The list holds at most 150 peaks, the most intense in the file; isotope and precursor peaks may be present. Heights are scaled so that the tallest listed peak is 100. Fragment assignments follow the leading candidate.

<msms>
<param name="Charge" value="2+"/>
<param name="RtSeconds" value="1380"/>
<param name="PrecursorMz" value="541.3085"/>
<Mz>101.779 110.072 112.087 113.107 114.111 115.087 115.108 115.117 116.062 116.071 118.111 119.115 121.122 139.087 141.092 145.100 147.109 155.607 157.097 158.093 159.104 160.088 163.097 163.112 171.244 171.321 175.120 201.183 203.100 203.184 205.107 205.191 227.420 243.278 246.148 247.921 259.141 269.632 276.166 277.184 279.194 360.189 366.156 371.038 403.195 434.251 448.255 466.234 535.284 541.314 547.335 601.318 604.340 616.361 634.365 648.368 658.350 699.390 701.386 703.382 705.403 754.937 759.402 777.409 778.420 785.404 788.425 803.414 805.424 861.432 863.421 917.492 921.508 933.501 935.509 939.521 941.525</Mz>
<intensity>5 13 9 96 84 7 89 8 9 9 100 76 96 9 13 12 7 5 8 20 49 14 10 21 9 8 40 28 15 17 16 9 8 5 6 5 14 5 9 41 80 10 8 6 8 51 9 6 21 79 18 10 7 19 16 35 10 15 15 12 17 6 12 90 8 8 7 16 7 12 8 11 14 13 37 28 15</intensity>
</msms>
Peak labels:
imm. R-NH3: 112.087
tag reporter: 113.107
tag reporter: 114.111
tag reporter: 115.108
tag reporter: 115.117
tag reporter: 118.111
tag reporter: 119.115
tag reporter: 121.122
y1-NH3: 158.093
y1: 175.120
y2-NH3: 259.141
y2: 276.166
y3-NH3: 360.189
b1: 434.251
y4: 448.255
y5: 535.284
p^2: 541.314
b2: 547.335
b3-H2O: 616.361
b3: 634.365
y6: 648.368
b4: 705.403
Leading candidate: [+304.2054]-ELSATTR (98%)
Calculated monoisotopic mass: 1080.6082 Da; Backbone bonds with an ion: 6 of 6; Organism: Capra hircus; Residues the ladder does not order: none

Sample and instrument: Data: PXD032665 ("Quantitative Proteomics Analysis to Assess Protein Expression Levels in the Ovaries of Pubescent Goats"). The specimen is from Capra hircus. Experimental condition: strain: Anhui white goat; material: ovary; itraq mix: prepubertal and pubertal ovaries. Peptides were produced with trypsin as the protease. The peptides were measured on Q Exactive HF.